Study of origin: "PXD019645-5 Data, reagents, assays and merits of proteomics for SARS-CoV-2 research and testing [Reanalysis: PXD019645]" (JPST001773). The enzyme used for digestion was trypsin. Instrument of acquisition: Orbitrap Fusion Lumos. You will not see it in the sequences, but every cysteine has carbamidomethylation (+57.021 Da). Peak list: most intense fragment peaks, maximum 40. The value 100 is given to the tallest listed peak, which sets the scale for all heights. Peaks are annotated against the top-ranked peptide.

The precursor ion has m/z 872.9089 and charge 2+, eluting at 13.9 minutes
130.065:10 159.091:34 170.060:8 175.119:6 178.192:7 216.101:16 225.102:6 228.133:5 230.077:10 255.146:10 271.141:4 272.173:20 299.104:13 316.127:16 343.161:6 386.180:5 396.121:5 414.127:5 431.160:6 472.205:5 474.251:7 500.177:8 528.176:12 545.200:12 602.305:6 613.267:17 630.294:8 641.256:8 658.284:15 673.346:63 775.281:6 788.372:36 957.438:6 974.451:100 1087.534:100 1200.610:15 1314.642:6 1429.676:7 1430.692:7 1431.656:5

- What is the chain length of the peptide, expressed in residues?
  14 residues in total.

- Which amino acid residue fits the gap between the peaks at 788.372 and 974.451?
  Between the peaks lies a gap of 186.079, matching tryptophan (W), for which the residue mass is 186.079.

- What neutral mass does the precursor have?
  M = (m/z − 1.00728) × 2 = 1743.803 Da.

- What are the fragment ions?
  175.12 y(1)
272.17 y(2)
474.25 y(4)
602.31 y(5)
673.35 y(6)
788.37 y(7)
974.45 y(8)
1087.53 y(9)
1200.61 y(10)
1314.64 y(11)
1429.68 y(12)
316.13 b(2)
431.16 b(3)
545.20 b(4)
658.28 b(5)
957.44 b(7)
255.15 y(2)-NH3
386.18 y(3)-NH3
528.18 b(4)-NH3
641.26 b(5)-NH3
228.13 internal NI
230.08 internal DN
271.14 internal AQA
343.16 internal DNI
472.21 internal EDNI
159.09 imm(W)

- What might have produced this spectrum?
  #1 WEDNIIWDAQAMPR (confident)